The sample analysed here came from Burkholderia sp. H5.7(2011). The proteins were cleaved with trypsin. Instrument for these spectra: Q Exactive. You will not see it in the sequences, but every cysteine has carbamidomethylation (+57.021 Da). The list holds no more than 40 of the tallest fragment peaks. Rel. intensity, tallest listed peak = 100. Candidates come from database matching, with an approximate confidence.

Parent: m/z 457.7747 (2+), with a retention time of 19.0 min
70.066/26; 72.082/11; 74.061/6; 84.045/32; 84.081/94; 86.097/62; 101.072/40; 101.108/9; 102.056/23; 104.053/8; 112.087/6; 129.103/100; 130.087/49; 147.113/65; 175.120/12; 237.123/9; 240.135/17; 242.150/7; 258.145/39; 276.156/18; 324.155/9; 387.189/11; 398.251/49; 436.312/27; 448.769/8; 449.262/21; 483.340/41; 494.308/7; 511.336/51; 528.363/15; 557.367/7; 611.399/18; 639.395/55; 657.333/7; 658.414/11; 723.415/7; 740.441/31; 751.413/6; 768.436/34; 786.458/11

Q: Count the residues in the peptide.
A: Number of residues: 7.

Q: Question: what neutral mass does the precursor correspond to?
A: It is 913.535 Da, since (m/z − 1.00728) × 2 gives that value.

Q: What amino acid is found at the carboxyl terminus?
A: It is lysine (K).

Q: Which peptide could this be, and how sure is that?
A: RLQIQEK [99%]

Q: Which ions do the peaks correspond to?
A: 84.045 [immonium E-H2O], 84.081 [immonium K-NH3], 86.097 [immonium L/I], 101.072 [immonium Q], 101.108 [immonium K], 102.056 [immonium E], 112.087 [immonium R-NH3], 129.103 [y1-H2O], 130.087 [y1-NH3], 147.113 [y1], 242.150 [internal LQ], 258.145 [y2-H2O], 276.156 [y2], 387.189 [y3-NH3], 398.251 [b3], 448.769 [precursor-H2O²⁺], 449.262 [precursor-NH3²⁺], 483.340 [a4], 494.308 [b4-NH3], 511.336 [b4], 611.399 [a5], 639.395 [b5], 740.441 [a6], 751.413 [b6-NH3], 768.436 [b6]